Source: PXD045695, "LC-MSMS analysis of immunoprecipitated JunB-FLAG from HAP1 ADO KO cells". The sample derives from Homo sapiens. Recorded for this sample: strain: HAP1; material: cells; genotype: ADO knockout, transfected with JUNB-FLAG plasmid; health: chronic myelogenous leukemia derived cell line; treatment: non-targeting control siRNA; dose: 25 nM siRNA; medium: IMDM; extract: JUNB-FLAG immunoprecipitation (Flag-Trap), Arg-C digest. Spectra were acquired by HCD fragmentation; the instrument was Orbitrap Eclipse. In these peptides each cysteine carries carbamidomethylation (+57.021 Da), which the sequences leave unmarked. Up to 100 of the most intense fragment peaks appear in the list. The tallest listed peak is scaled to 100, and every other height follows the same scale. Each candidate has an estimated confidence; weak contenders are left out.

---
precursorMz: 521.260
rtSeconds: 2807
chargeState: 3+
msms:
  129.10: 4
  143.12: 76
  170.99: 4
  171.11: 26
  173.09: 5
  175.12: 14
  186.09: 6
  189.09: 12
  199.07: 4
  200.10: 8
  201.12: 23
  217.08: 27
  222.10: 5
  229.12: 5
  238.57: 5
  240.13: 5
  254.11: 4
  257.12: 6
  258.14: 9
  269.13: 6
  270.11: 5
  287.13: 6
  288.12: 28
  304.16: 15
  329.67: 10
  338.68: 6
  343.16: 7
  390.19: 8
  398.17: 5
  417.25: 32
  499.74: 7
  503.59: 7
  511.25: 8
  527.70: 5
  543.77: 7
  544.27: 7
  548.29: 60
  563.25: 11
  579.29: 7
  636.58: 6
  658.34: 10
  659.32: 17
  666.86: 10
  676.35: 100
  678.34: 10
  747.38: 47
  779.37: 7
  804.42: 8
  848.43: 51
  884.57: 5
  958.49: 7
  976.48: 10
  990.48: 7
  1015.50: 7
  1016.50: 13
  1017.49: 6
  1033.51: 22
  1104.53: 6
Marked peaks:
mz,ion
143.12,a2
171.11,b2
173.09,int. TA
175.12,y1
186.09,int. GQ
189.09,int. SE-CO
199.07,int. SE-H2O
200.10,int. AQ
201.12,int. LS
217.08,int. SE
240.13,b3-H2O
257.12,int. AGQ
258.14,b3
270.11,int. SEA-H2O
287.13,y2-NH3
288.12,int. SEA
304.16,y2
329.67,y5-H2O^2
338.68,y5^2
417.25,y3
511.25,b6-H2O
543.77,y10-H2O^2
544.27,y10-NH3^2
548.29,y4
579.29,y11-H2O^2
658.34,y5-H2O
659.32,y5-NH3
676.35,y5
747.38,y6
848.43,y7
958.49,y8-H2O
976.48,y8
1015.50,y9-H2O
1033.51,y9
1104.53,y10
Candidates: {"GLSEAAGQTAQMLER": "secure"}
Modifications: none
Matched intensity: 82%
Backbone bonds with an ion: 12 of 14
Residues the ladder does not order: G1-L2, E4-A5